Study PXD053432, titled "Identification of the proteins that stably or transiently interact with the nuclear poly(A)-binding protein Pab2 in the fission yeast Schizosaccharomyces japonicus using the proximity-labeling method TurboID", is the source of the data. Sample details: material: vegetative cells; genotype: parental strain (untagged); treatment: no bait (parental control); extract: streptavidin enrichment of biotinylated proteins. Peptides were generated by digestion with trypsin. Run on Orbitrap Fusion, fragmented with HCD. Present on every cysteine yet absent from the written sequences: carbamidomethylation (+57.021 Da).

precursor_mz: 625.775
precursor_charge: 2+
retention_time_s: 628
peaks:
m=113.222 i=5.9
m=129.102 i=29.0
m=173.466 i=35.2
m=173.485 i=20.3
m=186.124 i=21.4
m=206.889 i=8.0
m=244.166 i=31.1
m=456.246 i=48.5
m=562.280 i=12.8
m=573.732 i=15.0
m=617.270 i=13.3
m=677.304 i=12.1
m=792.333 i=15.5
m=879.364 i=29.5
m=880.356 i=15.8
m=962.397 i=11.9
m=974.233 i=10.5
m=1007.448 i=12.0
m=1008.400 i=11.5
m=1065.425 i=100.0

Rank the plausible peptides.
GKGESDDCINR [secure, 99%]

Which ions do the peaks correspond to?
1065.43 (y9+), 879.36 (y7+), 186.12 (b2+), 792.33 (y6+), 617.27 (precursor-NH3++), 562.28 (y4+), 677.30 (y5+), 962.40 (b9+), 1008.40 (y8+)